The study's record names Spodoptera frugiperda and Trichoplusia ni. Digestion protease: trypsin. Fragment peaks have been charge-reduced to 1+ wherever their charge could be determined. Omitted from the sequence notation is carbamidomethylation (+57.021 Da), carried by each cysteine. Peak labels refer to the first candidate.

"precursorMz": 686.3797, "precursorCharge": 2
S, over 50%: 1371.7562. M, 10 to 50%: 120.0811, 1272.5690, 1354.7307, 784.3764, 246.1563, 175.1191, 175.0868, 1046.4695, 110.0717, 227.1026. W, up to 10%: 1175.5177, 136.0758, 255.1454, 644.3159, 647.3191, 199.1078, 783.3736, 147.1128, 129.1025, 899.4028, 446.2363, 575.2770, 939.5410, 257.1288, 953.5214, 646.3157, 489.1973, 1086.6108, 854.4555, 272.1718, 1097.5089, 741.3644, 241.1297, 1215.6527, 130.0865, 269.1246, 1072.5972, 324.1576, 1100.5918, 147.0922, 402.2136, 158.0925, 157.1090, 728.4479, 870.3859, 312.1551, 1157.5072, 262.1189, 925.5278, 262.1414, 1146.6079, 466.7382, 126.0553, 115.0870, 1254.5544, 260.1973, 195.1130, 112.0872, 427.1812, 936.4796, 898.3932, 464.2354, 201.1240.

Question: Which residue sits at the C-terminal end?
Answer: Arginine (R).

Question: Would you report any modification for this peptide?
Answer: None to report.

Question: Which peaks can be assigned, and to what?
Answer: [(112.0872, "R-17 immonium"), (120.0811, "F immonium"), (157.1090, "y1-18"), (158.0925, "y1-17"), (175.1191, "y1"), (255.1454, "y2-17"), (269.1246, "b2-17"), (272.1718, "y2"), (402.2136, "y3-17"), (644.3159, "b5"), (728.4479, "y6"), (741.3644, "b6"), (854.4555, "b7"), (925.5278, "a8"), (939.5410, "y8"), (953.5214, "b8"), (1072.5972, "a9"), (1086.6108, "y9"), (1100.5918, "b9"), (1215.6527, "y10"), (1371.7562, "p")]

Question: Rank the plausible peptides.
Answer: {"REFPNPLVFPR": "99%"}

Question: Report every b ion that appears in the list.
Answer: b5, b6, b7, b8 and b9.

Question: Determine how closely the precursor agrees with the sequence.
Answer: Using the theoretical m/z of 686.3802, one obtains an error of -0.8 ppm.